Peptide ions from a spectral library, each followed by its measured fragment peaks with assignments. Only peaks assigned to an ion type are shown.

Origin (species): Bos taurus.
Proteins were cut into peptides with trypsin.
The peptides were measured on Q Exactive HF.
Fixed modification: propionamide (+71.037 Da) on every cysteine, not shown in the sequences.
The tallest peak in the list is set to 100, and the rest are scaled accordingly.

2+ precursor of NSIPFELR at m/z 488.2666
70.066/16 imm(P)
84.045/3 imm(E-H2O)
86.097/100 imm(L/I)
87.056/3 a1
102.056/4 imm(E)
120.081/13 imm(F)
174.088/7 a2
175.118/11 y1
184.072/5 b2-H2O
201.123/4 SI internal
202.082/16 b2
288.201/8 y2
297.156/15 b3-H2O
298.139/3 b3-NH3
315.166/10 b3
331.188/9 y5 2+
374.171/3 PFE internal
564.311/2 y4
644.338/3 y5-NH3
661.366/51 y5
774.447/2 y6
Est. probability: 0.98

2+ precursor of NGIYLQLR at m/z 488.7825
84.045/4 imm(Q-NH3)
86.097/100 imm(L/I)
87.055/10 a1
101.071/10 imm(Q)
136.075/28 imm(Y)
144.076/9 a2
172.071/47 b2
175.118/19 y1
242.148/3 LQ internal
249.159/8 IY-CO internal
257.161/4 a3
267.145/6 b3-H2O
268.127/7 b3-NH3
277.153/3 IY internal
285.155/31 b3
288.201/5 y2
405.211/3 YLQ internal
416.260/17 y3
430.208/4 b4-H2O
529.343/23 y4
675.379/3 y5-NH3
692.407/77 y5
805.492/5 y6
Est. probability: 0.99

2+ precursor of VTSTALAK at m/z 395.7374
60.045/6 imm(S)
72.081/100 imm(V)
74.060/7 imm(T)
84.081/11 imm(K-NH3)
86.097/33 imm(L/I)
129.102/21 y1-H2O
130.086/11 y1-NH3
147.113/25 y1
173.128/55 a2
183.113/4 b2-H2O
201.123/22 b2
218.149/7 y2
242.113/4 STA-H2O internal
260.125/3 STA internal
331.233/4 y3
373.210/2 STAL internal
402.271/2 y4
503.319/3 y5
590.350/27 y6
691.399/16 y7
Est. probability: 0.99

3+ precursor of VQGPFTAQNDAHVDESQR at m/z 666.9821
175.120/37 y1
211.108/30 b2-NH3
228.135/72 b2
230.078/38 ND internal
519.254/42 y4
634.280/60 y5
685.307/59 y12 2+
733.351/33 y6
735.828/46 y13 2+
857.879/31 y15 2+
870.404/56 y7
877.880/33 y16-NH3 2+
886.402/100 y16 2+
941.436/54 y8
Est. probability: 0.99

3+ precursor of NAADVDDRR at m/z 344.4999
72.081/100 imm(V)
87.056/12 a1
88.039/9 imm(D)
158.093/18 a2
166.113/17 y2 2+
175.119/34 y1
223.626/30 y3 2+
258.108/9 AAD internal
281.141/16 y4 2+
330.674/12 y5 2+
388.186/14 y6 2+
423.705/15 y7 2+
459.225/8 y8 2+
Est. probability: 0.99